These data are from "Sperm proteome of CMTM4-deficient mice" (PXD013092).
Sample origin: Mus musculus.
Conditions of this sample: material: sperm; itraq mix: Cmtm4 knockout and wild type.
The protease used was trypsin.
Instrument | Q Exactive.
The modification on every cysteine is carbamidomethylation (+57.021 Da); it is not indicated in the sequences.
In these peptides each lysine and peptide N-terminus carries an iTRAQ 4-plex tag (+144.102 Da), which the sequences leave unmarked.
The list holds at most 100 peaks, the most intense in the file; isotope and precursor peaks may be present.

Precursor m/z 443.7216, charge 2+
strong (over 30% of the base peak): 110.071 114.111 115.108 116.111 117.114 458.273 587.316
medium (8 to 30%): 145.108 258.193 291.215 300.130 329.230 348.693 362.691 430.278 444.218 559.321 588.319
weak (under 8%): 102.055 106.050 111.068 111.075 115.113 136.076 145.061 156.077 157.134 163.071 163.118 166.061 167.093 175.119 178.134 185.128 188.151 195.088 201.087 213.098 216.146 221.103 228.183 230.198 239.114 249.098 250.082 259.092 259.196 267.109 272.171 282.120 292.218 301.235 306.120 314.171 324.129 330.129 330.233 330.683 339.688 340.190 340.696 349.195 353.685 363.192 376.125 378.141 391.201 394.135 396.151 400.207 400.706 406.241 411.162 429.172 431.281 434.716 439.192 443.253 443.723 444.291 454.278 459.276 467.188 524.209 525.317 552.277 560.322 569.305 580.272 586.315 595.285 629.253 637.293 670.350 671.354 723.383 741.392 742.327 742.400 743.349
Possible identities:
1) LAEEHGS [99%]
Precursor error: -3.1 ppm
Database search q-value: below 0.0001
Source protein: ATP synthase F(1) complex catalytic subunit beta, mitochondrial (Atp5f1b, P56480)
Taxon: Mus musculus
Neutral mass: 885.429 Da
Interpreted peaks: 102.055 (Imm-E), 106.050 (y1), 110.071 (Imm-H), 111.075 (Imm-H iso1), 114.111 (reporter ion), 115.108 (reporter ion), 115.113 (reporter ion), 116.111 (reporter ion), 117.114 (reporter ion), 145.061 (y2-H2O), 145.108 (tag ion), 163.071 (y2), 167.093 (int HG-CO), 195.088 (int HG), 201.087 (int AE), 230.198 (a1), 239.114 (int EH-CO), 249.098 (int EH-H2O), 258.193 (b1), 259.092 (int EE), 259.196 (b1 iso1), 267.109 (int EH), 282.120 (y3-H2O), 300.130 (y3), 301.235 (a2), 306.120 (int EHG-H2O), 324.129 (int EHG), 329.230 (b2), 330.129 (int AEE), 330.233 (b2 iso1), 353.685 (b5-H2O^2), 362.691 (b5^2), 363.192 (b5^2 iso1), 378.141 (int EEH-H2O), 391.201 (b6^2), 396.151 (int EEH), 411.162 (y4-H2O), 429.172 (y4), 430.278 (a3), 431.281 (a3 iso1), 434.716 (precursor-H2O^2), 443.723 (precursor^2), 458.273 (b3), 459.276 (b3 iso1), 467.188 (int AEEH), 559.321 (a4), 560.322 (a4 iso1), 569.305 (b4-H2O), 587.316 (b4), 588.319 (b4 iso1), 629.253 (y6)